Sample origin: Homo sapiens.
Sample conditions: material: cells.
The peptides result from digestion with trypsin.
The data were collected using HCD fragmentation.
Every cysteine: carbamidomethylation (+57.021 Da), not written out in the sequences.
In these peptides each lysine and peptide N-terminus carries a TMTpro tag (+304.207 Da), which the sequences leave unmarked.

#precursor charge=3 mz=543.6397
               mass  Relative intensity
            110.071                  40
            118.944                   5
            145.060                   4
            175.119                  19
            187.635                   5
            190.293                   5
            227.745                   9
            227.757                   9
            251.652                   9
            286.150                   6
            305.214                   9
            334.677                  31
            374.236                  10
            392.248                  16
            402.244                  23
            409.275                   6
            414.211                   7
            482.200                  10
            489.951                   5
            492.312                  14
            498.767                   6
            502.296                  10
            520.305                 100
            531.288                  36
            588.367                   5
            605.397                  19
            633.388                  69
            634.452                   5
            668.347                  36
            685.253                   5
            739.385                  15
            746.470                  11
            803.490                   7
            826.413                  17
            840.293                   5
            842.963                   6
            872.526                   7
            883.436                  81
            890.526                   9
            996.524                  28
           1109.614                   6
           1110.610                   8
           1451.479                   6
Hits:
1. SQLLGSAHEVQR (very high, 99%)
PTMs: only the fixed ones
Calculated mass: 1627.8967 Da
Precursor error: +0.4 ppm
Share of listed intensity explained: 84%
Bonds covered: 10 of 11
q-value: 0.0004
Species: Homo sapiens
Identified fragments:
- 110.071: imm H
- 145.060: int(GS)
- 175.119: y1
- 286.150: y2-NH3
- 305.214: tag ion
- 334.677: y5²⁺
- 392.248: b1
- 402.244: y3
- 492.312: a2
- 498.767: y9²⁺
- 502.296: b2-H2O
- 520.305: b2
- 531.288: y4
- 605.397: a3
- 633.388: b3
- 668.347: y5
- 739.385: y6
- 746.470: b4
- 803.490: b5
- 826.413: y7
- 872.526: b6-H2O
- 883.436: y8
- 890.526: b6
- 996.524: y9
- 1109.614: y10